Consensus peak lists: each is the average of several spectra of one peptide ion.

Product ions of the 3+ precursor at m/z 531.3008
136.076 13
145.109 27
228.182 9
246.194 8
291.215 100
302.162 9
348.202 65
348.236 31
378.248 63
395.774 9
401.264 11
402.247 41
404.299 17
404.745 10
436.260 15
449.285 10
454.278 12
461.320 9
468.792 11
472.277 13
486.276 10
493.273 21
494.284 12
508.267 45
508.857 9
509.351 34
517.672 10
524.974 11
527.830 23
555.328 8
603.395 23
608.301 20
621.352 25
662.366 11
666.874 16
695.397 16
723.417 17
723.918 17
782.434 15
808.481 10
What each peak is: 291.215 -> y1 | 348.236 -> y2 | 508.267 -> y3 | 621.352 -> y4 | 695.397 -> b3 | 348.202 -> b3^2+ | 808.481 -> b4 | 404.745 -> b4^2+ | 486.276 -> b5^2+ | 136.076 -> immonium Y | 145.109 -> whole tag
Ranking:
  (itraq4)-K(itraq4)YDIYLC(cam)GK(itraq4) [0.99]
Modified residues: an iTRAQ 4-plex tag on the N-terminus, an iTRAQ 4-plex tag on K1, carbamidomethylation on C7 and an iTRAQ 4-plex tag on K9
Explained intensity: 42%
Bonds covered: 6 of 8
Order taken from the database: K1-D3

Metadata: This sample is of Plasmodium falciparum origin. The method of fragmentation was HCD.